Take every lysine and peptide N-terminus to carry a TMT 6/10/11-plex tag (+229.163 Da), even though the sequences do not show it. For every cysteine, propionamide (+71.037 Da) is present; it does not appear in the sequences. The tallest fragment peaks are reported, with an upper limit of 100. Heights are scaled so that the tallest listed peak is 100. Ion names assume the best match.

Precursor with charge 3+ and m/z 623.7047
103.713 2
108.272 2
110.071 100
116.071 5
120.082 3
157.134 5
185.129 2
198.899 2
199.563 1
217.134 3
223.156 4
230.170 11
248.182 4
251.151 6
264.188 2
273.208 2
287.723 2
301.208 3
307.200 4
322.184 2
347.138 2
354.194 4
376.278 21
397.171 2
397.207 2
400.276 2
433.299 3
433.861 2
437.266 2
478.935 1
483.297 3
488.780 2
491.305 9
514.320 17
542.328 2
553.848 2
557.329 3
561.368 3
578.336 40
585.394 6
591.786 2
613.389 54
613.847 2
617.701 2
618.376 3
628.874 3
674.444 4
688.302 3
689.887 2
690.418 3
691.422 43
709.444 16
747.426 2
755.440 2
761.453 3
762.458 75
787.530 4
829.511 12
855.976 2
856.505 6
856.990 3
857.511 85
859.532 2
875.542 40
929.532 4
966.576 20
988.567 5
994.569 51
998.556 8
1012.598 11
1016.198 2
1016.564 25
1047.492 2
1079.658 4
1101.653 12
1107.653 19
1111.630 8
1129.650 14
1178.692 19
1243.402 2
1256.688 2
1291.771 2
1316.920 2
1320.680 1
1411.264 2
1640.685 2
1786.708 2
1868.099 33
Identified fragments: 376.278 = y1 +K | 491.305 = y2 +D | 578.336 = y3 +S | 691.422 = y4 +L | 762.458 = y5 +A | 875.542 = y6 +L | 1012.598 = y7 +H | 301.208 = b1 +A | 400.276 = b2 +V | 514.320 = b3 +N | 613.389 = b4 +V | 857.511 = b6 +PF | 994.569 = b7 +H | 1107.653 = b8 +L | 1178.692 = b9 +A | 1291.771 = b10 +L | 747.426 = b12++ +SD | 488.780 = b7-H2O++ | 585.394 = a4 | 829.511 = a6 | 966.576 = a7 | 1079.658 = a8 | 617.701 = precursor-H2O+++ | 157.134 = LA-CO internal | 185.129 = LA internal | 223.156 = HL-CO internal | 251.151 = HL internal | 110.071 = imm H | 120.082 = imm F | 230.170 = intact tag
Shortlist:
1) AVNVPFHLALSDK	high
Theoretical neutral mass: 1868.0926 Da | Mass error: -0.2 ppm | Protein match: Rab3 GTPase-activating protein non-catalytic subunit (Rab3gap2, Q8BMG7) | Residues: 532-544 | Residues the ladder does not order: P5-F6

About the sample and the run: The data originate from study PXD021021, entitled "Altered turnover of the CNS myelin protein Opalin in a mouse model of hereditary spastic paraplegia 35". The origin of the sample is Mus musculus. The sample: material: brain myelin; mixed conditions: wild type and FA2H knockout at 6, 13 and 17 months. Enzyme: trypsin. Instrument: LTQ Orbitrap Velos. Charge deconvolution was applied to those fragments whose charge was readable.